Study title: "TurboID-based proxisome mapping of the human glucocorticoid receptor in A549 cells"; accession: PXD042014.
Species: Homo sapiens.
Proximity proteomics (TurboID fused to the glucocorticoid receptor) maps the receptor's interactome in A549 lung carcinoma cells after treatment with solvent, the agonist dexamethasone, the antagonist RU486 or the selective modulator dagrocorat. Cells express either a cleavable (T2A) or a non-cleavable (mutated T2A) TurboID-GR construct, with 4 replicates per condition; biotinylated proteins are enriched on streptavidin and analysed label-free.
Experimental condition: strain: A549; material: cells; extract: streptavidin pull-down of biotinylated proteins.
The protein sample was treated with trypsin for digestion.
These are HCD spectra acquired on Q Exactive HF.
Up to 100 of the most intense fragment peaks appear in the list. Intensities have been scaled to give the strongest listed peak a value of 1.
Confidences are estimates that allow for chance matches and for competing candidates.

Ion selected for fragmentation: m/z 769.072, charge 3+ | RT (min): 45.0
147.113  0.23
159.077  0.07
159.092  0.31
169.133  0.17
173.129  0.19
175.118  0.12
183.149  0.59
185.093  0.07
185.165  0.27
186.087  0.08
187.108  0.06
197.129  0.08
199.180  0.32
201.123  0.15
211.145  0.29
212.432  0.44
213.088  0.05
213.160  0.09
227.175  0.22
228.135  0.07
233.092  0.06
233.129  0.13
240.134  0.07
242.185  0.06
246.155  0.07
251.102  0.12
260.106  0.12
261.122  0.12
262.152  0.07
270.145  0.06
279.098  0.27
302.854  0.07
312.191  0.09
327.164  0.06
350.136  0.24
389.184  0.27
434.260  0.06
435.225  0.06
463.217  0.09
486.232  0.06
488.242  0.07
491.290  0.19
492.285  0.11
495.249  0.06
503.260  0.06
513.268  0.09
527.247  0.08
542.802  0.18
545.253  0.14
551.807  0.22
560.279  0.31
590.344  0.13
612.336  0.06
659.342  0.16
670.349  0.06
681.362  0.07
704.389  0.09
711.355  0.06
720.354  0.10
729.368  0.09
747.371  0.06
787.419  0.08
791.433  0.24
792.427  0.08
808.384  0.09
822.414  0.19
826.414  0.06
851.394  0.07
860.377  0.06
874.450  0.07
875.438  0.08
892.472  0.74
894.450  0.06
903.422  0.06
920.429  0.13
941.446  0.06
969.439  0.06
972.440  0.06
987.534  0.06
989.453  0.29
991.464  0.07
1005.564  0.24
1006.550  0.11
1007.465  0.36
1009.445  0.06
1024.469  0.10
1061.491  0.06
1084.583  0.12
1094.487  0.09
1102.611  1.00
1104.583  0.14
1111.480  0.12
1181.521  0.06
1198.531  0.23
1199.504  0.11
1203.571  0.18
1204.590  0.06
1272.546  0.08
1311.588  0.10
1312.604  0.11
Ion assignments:
  147.11 y1
  434.26 y4
  491.29 y5
  590.34 y6
  704.39 y7
  791.43 y8
  892.47 y9
  1005.56 y10
  1102.61 y11
  551.81 y11^2
  279.10 b2
  350.14 b3
  463.22 b4
  720.35 b6
  920.43 b8
  1007.47 b9
  1203.57 b11
  874.45 y9-18
  875.44 y9-17
  987.53 y10-18
  1084.58 y11-18
  542.80 y11-18^2
  903.42 b8-17
  989.45 b9-18
  251.10 a2
  435.23 a4
  312.19 internal PLT
  513.27 internal PLTSN
  612.34 internal PLTSNV
Sequences that fit:
1. YDALKEEASPVPLTSNVGSTVK (confidence 99%)
Modifications: none
Formula: C101H165N25O36
Calculated mass: 2304.1849 Da
Backbone bonds with an ion: 15 of 21
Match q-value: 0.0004
From protein: Synergin gamma (SYNRG, Q9UMZ2)
Precursor neutral mass: 2304.194 Da
Order taken from the database: Y1-D2, K5-E6, E7-A8, P10-V11, S19-V21